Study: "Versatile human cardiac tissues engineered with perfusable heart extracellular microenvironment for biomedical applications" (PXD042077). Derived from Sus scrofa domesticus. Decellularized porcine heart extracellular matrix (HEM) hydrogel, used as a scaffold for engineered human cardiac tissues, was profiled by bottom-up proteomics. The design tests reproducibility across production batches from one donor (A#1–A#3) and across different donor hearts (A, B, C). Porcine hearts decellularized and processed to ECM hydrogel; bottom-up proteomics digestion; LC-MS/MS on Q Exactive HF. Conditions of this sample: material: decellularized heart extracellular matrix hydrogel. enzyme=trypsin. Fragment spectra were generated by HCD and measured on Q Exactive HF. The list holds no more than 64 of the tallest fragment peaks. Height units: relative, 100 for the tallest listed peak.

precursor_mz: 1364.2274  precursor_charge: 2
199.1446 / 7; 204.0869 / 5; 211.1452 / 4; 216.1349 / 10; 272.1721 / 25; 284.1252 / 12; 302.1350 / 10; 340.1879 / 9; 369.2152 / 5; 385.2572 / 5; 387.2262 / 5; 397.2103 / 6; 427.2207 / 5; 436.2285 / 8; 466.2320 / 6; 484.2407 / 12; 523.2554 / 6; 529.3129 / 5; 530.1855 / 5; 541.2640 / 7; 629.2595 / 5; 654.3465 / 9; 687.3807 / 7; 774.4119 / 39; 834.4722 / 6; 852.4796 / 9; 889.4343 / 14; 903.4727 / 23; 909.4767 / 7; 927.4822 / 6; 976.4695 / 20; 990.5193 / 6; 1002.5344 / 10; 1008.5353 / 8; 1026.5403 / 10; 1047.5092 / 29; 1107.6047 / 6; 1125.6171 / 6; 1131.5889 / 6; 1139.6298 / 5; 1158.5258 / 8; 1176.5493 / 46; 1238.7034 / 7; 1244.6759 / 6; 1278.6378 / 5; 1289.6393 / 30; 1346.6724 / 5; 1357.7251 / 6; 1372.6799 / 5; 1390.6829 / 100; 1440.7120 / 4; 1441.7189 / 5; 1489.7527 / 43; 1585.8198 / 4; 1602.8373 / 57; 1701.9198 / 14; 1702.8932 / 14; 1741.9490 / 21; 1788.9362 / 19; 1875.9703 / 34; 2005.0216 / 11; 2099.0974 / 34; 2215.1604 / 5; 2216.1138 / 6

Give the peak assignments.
{"y2": 272.17, "y3": 385.26, "y5": 529.31, "y7": 687.38, "y8": 774.41, "y9": 889.43, "y10": 976.47, "y11": 1047.51, "y12": 1176.55, "y13": 1289.64, "y14": 1390.68, "y15": 1489.75, "y16": 1602.84, "y17": 1701.92, "y18": 1788.94, "y19": 1875.97, "y20": 2005.02, "y22": 2215.16, "b2": 199.14, "b9": 852.48, "b11": 1026.54, "b12": 1125.62, "b13": 1238.70, "y14-H2O": 1372.68, "y16-NH3": 1585.82, "b9-H2O": 834.47, "b11-H2O": 1008.54, "b12-H2O": 1107.60, "int(PL)": 211.15, "int(PLE)": 340.19, "int(SSVL)": 387.23, "int(GPLE)": 397.21, "int(PLES)": 427.22}

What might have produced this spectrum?
VVLGSGPLESSVLVTIEASDSGTGSIPR
Chance of being right: 99%

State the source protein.
Basement membrane-specific heparan sulfate proteoglycan core protein (A0A481BCW8), residues 2229 to 2256; it is shared, with other genes numbering 7.